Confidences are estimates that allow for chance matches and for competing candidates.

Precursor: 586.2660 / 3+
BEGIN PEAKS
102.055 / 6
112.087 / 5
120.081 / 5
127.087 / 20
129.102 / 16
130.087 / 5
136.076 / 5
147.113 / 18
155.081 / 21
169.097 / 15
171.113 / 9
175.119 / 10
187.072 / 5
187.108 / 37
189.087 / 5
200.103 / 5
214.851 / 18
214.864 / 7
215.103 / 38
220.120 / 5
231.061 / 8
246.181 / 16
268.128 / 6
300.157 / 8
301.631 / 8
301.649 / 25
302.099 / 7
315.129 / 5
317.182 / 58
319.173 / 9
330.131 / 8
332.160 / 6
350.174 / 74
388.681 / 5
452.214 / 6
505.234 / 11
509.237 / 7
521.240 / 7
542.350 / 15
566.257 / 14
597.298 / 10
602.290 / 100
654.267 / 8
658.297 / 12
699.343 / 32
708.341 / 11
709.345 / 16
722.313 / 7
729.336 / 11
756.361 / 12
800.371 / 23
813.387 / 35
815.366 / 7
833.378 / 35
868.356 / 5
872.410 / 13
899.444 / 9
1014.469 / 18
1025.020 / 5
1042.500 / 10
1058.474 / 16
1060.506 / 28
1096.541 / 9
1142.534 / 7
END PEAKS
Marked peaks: y1 at 147.113, y2 at 246.181, y4 at 521.240, y5 at 658.297, y6 at 729.336, y7 at 800.371, y8 at 899.444, y9 at 1014.469, y10 at 1142.534, y13++ at 722.313, b2 at 215.103, y1-H2O at 129.102, y1-NH3 at 130.087, a2 at 187.108, internal DDA at 302.099, internal DAQ at 315.129, internal DVD at 330.131
Top candidate: VDVDDAQDVAAHC(+57.02)DVK (0.99)
PTMs: carbamidomethylation on C13
Elemental formula: C71H113N21O29S
Precursor error: +1.6 ppm
Intensity explained: 25%
Backbone bonds with an ion: 11 of 15
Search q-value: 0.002
From protein: MGC80314 protein (XB5909790.S, Q6GQ64)
Observed mass: 1755.776 Da
Residues whose order the peaks leave open: V1-D2, D4-A6, C13-D14

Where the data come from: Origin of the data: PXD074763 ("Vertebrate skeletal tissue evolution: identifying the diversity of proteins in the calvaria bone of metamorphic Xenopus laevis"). Organism(s): Xenopus laevis. Recorded for this sample: material: calvaria bone (frontoparietal); time: stage NF60 (metamorphic tadpole). The enzyme used for digestion was trypsin. Fragment spectra were generated by HCD and measured on Q Exactive HF-X.